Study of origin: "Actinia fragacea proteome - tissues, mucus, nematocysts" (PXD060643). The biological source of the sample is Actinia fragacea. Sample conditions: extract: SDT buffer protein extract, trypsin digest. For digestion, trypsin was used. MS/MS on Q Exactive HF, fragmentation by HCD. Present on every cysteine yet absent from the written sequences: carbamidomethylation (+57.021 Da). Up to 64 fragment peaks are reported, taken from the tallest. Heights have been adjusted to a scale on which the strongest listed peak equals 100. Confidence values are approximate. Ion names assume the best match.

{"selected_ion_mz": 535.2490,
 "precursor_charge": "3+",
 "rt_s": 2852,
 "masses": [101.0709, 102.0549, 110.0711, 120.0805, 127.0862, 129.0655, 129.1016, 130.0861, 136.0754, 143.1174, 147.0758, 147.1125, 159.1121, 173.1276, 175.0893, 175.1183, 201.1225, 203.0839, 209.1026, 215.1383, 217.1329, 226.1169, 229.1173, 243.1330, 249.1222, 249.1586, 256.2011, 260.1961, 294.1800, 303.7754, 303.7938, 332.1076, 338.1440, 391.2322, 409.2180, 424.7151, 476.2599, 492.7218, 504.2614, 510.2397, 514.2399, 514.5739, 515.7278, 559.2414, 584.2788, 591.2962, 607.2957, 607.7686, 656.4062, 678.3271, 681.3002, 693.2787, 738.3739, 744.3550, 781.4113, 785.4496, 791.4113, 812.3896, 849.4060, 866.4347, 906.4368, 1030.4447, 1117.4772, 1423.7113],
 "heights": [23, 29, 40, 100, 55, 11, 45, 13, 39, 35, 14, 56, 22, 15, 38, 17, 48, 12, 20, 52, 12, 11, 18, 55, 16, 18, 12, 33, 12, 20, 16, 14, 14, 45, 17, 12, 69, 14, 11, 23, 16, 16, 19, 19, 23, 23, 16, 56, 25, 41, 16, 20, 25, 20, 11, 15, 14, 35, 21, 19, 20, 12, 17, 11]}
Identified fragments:
175.1183: y1+ +R
476.2599: y4+ +PFG
607.2957: y5+ +M
744.3550: y6+ +H
1030.4447: y9+ +GND
515.7278: y9++
1117.4772: y10+ +S
559.2414: y10++
607.7686: y11++ +P
681.3002: y12++ +F
243.1330: b2+ +IE
215.1383: a2+
102.0549: imm. E
110.0711: imm. H
120.0805: imm. F
Best match: IEFPSGNDHMPFGR
Probability: 0.99
Not ruled out: -
PTMs: none | Monoisotopic mass: 1602.7249 Da | Backbone bonds with an ion: 8 of 13 | Stretches of unproven order: I1-E2, G6-D8, P11-G13